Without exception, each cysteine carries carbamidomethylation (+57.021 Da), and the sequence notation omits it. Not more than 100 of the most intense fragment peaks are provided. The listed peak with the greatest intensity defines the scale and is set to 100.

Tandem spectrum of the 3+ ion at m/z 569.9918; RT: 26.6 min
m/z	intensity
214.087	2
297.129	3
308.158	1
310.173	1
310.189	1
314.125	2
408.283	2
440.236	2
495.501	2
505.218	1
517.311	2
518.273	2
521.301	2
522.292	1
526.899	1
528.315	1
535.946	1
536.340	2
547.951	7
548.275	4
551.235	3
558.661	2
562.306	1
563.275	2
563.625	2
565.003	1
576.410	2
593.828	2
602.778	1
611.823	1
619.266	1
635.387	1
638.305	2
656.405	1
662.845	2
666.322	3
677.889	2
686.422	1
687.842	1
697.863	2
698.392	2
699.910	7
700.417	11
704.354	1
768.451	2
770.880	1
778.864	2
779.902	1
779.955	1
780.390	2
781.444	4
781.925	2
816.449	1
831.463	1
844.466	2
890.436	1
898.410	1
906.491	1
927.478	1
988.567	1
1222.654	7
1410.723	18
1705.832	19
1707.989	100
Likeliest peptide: RIQGIPHLRPTEYK
P(correct): 90%
Precursor error: -2.6 ppm
Explained intensity: 49%
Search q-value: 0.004
Source protein: Large ribosomal subunit protein eL34y (RPL34B, Q9FE65)
Organism: Arabidopsis thaliana
Measured neutral mass: 1706.954 Da
Residues the ladder does not order: R1-P6, H7-R9, P10-T11
Labelled peaks:
522.29 y(8)++
536.34 b(9)++
562.31 y(9)-NH3++
635.39 b(11)++
699.91 b(12)++
700.42 b(12)++ iso1
781.44 b(13)++
1707.99 p+

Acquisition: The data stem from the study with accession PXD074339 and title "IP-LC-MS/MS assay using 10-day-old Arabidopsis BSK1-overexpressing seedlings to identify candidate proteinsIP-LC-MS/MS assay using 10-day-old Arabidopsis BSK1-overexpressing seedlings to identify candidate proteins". The sample under study is from Arabidopsis thaliana. The sample: material: seedlings; time: 10 days; extract: anti-GFP immunoprecipitation. The protease used was trypsin. Mass spectrometer: timsTOF Pro. Fragmentation method: CID.